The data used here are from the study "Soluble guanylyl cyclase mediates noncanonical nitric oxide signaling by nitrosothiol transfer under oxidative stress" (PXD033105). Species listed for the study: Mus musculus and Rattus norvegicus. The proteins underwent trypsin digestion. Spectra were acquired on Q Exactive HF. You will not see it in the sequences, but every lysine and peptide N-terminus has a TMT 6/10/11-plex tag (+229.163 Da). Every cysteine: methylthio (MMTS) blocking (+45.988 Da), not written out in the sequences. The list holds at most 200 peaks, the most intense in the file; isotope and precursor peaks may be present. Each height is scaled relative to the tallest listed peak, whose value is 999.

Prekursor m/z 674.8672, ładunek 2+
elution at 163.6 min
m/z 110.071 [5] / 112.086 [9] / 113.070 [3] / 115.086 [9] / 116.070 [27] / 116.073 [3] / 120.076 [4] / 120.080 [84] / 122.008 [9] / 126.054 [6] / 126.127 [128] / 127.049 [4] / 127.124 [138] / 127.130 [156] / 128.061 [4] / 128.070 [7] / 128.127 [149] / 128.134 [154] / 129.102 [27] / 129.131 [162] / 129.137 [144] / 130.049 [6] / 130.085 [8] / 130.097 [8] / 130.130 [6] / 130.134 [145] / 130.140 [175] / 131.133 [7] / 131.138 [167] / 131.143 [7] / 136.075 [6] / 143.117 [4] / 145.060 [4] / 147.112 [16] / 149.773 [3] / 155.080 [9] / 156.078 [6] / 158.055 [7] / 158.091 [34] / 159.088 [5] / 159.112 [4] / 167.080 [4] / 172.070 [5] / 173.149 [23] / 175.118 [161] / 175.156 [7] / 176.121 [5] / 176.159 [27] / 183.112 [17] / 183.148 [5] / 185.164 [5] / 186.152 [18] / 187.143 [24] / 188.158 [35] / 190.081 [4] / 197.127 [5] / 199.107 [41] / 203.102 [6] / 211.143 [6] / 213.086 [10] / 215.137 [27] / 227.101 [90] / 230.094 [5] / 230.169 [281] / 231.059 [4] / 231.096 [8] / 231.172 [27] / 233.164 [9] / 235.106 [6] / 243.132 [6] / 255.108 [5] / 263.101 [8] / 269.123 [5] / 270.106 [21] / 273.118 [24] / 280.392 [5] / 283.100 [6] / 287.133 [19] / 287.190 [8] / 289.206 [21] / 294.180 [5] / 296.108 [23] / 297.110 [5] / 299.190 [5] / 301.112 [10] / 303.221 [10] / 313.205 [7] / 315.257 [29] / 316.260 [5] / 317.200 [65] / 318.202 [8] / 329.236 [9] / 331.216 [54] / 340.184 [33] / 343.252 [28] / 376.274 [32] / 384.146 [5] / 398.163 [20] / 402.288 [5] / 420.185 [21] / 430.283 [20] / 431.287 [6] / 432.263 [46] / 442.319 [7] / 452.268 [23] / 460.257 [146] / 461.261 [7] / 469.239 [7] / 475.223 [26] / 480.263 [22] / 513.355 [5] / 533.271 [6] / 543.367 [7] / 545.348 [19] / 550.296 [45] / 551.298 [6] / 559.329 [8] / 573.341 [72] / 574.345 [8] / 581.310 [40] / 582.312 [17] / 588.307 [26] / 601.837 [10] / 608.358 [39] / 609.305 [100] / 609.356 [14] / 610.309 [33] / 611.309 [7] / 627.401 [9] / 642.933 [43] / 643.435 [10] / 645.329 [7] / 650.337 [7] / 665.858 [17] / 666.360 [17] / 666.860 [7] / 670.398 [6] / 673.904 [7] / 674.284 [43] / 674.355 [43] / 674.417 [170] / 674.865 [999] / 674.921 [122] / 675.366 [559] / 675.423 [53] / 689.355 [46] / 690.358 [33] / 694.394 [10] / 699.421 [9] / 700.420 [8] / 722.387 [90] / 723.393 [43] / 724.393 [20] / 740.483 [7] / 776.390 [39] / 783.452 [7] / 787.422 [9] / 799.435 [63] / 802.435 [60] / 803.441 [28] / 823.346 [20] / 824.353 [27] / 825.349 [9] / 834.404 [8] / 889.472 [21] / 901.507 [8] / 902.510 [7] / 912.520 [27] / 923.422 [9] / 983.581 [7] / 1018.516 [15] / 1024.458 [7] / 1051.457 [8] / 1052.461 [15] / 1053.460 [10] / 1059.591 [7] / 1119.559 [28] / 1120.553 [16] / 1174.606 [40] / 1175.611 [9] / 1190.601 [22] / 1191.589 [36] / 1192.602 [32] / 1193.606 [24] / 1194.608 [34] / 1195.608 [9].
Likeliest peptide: TELPELFDR
Confidence: confident, 99%
Modifications: only the fixed ones
Theoretical neutral mass: 1347.7237 Da
Explained intensity: 63%
Backbone bonds with an ion: 8 of 8
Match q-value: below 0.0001
Ions assigned: 175.118 (y1 +R); 550.296 (y4 +LFD); 776.390 (y6 +PE); 889.472 (y7 +L); 1018.516 (y8 +E); 331.216 (b1 +T); 460.257 (b2 +E); 573.341 (b3 +L); 670.398 (b4 +P); 799.435 (b5 +E); 912.520 (b6 +L); 1059.591 (b7 +F); 1174.606 (b8 +D); 158.091 (y1-NH3); 273.118 (y2-NH3); 420.185 (y3-NH3); 533.271 (y4-NH3); 303.221 (a1); 432.263 (a2); 545.348 (a3); 665.858 (precursor-H2O²⁺); 674.865 (precursor²⁺); 340.184 (int. ELP); 112.086 (immonium R-NH3); 120.080 (immonium F); 230.169 (whole tag); 126.127 (reporter ion); 127.124 (reporter ion); 127.130 (reporter ion); 128.127 (reporter ion); 128.134 (reporter ion); 129.131 (reporter ion); 129.137 (reporter ion); 130.130 (reporter ion); 130.134 (reporter ion); 130.140 (reporter ion); 131.133 (reporter ion); 131.138 (reporter ion); 131.143 (reporter ion); 176.121 (y1 M+1); 231.172 (whole tag M+1); 461.261 (b2 M+1); 551.298 (y4 M+1); 574.345 (b3 M+1); 666.360 (precursor-H2O²⁺ M+1); 666.860 (precursor-H2O²⁺ M+2); 675.366 (precursor²⁺ M+1); 1175.611 (b8 M+1)